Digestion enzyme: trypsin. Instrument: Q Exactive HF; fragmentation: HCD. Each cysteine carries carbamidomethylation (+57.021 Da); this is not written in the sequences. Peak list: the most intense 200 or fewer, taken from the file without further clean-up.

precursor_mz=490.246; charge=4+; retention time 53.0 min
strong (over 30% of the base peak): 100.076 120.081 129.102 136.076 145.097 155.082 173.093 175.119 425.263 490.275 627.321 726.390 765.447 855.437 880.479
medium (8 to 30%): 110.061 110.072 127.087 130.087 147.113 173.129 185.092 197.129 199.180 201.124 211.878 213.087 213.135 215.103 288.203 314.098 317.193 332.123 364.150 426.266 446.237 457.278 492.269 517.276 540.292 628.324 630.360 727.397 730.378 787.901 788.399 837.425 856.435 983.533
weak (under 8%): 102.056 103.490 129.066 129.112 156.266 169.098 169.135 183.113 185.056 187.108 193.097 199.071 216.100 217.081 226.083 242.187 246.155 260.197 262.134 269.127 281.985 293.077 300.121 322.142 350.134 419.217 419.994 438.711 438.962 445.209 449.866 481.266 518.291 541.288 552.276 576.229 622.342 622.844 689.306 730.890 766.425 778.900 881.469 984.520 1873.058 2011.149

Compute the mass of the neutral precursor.
It is 1956.955 Da, since (m/z − 1.00728) × 4 gives that value.

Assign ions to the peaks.
y1 at 175.12, y2 at 288.20, y3 at 425.26, y3²⁺ at 213.14, y4 at 540.29, y5 at 627.32, y6 at 726.39, y7 at 855.44, y8 at 983.53, y8²⁺ at 492.27, y10²⁺ at 622.34, y12²⁺ at 730.38, y13²⁺ at 787.90, b2 at 173.09, b10²⁺ at 552.28, y4-NH3²⁺ at 262.13, y7-H2O at 837.43, y7-H2O²⁺ at 419.22, y13-H2O²⁺ at 778.90, b2-H2O at 155.08, b3-H2O at 269.13, a2 at 145.10, int(VS-H2O) at 169.10, int(PD-CO) at 185.09, int(VS) at 187.11, int(SE-H2O) at 199.07, int(PD) at 213.09, int(TN) at 216.10, int(SE) at 217.08, int(LK) at 242.19, int(PDS) at 300.12, int(SEF) at 364.15, int(PDSEF) at 576.23, Imm-E at 102.06, Imm-H at 110.07, Imm-F at 120.08, Imm-R at 129.11, y3+i at 426.27, y10²⁺+i at 622.84, y5+i at 628.32, y6+i at 727.40, y13²⁺+i at 788.40, y7+i at 856.44

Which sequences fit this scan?
ATNPDSEFLKEVSN[Deamidated]HIR
Assignment confidence: very strong, 99%